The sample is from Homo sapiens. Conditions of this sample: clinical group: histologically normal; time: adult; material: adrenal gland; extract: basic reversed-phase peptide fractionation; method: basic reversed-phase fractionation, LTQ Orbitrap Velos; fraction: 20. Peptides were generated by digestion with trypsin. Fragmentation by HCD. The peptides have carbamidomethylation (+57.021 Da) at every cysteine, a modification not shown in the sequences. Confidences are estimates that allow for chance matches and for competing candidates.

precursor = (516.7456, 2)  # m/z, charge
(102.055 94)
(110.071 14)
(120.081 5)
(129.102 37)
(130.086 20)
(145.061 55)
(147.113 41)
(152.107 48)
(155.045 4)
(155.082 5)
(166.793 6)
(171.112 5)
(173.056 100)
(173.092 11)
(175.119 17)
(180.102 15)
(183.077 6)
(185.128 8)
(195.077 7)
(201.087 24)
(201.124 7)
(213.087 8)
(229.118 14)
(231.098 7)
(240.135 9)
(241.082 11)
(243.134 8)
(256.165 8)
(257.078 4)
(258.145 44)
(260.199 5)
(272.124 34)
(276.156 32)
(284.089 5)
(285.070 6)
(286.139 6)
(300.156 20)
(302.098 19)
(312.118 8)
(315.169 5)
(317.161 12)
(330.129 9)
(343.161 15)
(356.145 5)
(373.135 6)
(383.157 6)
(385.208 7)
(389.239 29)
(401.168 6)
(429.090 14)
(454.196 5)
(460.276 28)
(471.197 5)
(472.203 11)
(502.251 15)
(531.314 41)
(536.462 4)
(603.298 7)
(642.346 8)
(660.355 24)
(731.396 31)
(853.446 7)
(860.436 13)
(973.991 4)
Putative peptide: [Carbamyl]-EEAEAALEK
Conf.: 99%
Molecular formula: C42H69N11O19
Calculated monoisotopic mass: 1031.4771 Da
Error: -0.5 ppm
Intensity explained: 70%
Bonds covered: 8 of 8
Organism: Homo sapiens
Assignments:
* 147.113 = y1
* 276.156 = y2
* 389.239 = y3
* 460.276 = y4
* 531.314 = y5
* 660.355 = y6
* 731.396 = y7
* 860.436 = y8
* 173.056 = b1
* 302.098 = b2
* 373.135 = b3
* 129.102 = y1-18
* 130.086 = y1-17
* 258.145 = y2-18
* 642.346 = y6-18
* 284.089 = b2-18
* 145.061 = a1
* 173.092 = internal-EA-28
* 183.077 = internal-EA-18
* 185.128 = internal-AL
* 201.087 = internal-EA
* 243.134 = internal-LE
* 256.165 = internal-AAL
* 272.124 = internal-AEA
* 312.118 = internal-EAE-18
* 330.129 = internal-EAE
* 343.161 = internal-AEAA
* 385.208 = internal-EAAL
* 401.168 = internal-EAEA
* 102.055 = immonium E